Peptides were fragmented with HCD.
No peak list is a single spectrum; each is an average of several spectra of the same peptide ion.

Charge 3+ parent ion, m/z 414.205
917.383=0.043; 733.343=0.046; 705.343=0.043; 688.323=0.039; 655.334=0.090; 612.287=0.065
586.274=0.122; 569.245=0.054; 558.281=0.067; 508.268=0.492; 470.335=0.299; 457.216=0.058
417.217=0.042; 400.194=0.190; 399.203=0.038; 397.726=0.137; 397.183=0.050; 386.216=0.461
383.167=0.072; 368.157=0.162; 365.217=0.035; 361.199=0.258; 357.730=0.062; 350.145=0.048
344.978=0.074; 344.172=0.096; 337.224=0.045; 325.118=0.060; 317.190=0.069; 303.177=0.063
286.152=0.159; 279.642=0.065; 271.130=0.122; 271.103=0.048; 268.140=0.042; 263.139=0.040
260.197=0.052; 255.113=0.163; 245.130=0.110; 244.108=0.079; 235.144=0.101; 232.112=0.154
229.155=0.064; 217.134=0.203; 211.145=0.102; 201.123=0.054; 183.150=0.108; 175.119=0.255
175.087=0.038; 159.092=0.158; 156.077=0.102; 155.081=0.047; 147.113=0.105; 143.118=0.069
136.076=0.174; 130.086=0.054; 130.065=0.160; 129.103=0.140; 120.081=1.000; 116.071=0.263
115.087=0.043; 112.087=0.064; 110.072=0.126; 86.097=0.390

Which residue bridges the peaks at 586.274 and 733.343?
Here the gap is 147.069, a match for phenylalanine (F) with its residue mass of 147.068.

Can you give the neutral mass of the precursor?
That works out to 1239.593 Da: (m/z − 1.00728) × 3.

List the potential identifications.
QRDWFFWR
Reliability: secure, 99%
Other contenders: n/a

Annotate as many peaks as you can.
112.087 -> R-NH3 immonium, 120.081 -> F immonium, 159.092 -> W immonium, 175.119 -> y1, 268.140 -> b2-NH3, 344.172 -> y2-NH3, 361.199 -> y2, 383.167 -> b3-NH3, 400.194 -> b3, 508.268 -> y3, 558.281 -> a4, 569.245 -> b4-NH3, 586.274 -> b4, 655.334 -> y4, 705.343 -> a5, 733.343 -> b5

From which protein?
2-succinyl-5-enolpyruvyl-6-hydroxy-3-cyclohexene-1-carboxylate synthase (menD, P17109), residues 211 to 218.

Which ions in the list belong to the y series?
y1, y2, y3 and y4.